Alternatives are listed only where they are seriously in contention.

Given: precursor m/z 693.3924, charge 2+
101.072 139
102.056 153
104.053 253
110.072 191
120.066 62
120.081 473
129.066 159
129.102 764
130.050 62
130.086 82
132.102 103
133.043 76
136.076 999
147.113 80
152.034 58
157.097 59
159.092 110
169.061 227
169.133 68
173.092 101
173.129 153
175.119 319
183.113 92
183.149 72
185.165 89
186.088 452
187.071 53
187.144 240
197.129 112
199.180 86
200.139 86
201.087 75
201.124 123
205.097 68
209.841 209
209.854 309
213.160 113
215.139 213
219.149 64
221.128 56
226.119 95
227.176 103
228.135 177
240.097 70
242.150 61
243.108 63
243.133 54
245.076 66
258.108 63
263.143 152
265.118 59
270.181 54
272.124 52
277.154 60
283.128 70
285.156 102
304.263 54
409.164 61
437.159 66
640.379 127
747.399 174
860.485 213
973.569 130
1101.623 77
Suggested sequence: GQVQLLTQTLER, almost certain
Mods: none
Elemental formula: C59H104N18O20
Calculated monoisotopic mass: 1384.7674 Da
Precursor error: +2.0 ppm
Share of listed intensity explained: 21%
Cleavages seen: 6 of 11
Measured neutral mass: 1384.770 Da
Peak assignments: 175.119 = y1, 747.399 = y6, 860.485 = y7, 973.569 = y8, 1101.623 = y9, 186.088 = b2, 285.156 = b3, 169.061 = b2-NH3, 101.072 = imm Q, 102.056 = imm E

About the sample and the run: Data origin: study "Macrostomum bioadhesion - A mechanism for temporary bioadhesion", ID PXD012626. Organism: Macrostomum lignano. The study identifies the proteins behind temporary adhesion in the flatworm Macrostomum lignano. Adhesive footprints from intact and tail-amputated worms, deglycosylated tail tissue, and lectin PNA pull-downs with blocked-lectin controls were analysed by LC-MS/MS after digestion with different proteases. Sample conditions: strain: DV1. The peptides result from digestion with trypsin. For these measurements the instrument was Q Exactive and fragmentation was done by HCD.